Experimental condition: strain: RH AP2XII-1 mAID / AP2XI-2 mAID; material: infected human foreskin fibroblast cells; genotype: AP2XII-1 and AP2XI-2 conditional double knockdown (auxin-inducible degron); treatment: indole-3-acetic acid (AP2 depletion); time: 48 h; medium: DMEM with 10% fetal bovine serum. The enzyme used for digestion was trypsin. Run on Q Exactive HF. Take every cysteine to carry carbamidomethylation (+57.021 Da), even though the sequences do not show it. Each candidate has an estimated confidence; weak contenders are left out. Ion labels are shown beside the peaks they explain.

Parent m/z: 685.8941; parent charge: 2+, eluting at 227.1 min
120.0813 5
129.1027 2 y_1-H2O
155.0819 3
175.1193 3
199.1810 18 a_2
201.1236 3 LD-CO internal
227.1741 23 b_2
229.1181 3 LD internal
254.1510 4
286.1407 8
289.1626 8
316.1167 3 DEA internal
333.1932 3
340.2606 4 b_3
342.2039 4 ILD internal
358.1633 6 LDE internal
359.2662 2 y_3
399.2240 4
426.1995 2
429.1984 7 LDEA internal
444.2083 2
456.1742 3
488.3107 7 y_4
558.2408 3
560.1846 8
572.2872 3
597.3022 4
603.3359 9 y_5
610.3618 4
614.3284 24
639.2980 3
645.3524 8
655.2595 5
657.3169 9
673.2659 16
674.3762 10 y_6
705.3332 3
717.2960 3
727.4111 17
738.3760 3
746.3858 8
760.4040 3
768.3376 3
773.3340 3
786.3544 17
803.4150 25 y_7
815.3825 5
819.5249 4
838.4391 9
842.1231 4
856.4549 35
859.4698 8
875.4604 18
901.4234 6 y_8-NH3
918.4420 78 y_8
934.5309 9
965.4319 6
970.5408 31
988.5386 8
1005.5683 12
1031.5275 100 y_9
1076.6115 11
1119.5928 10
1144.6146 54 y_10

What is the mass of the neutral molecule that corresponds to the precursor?
1369.774 Da, which is the difference m/z − 1.00728 multiplied by 2.

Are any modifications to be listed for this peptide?
No, nothing to report.

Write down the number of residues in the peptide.
Peptide length = 12 residues.

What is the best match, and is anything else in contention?
LLILDEADELVK
Assignment confidence: 99%
Looks chimeric with: GLDLLELPIDNR (2+), giving 175.12 is y_1, 286.14 is b_3, 289.16 is y_2, 399.22 is b_4, 614.33 is y_5, 727.41 is y_6, 856.45 is y_7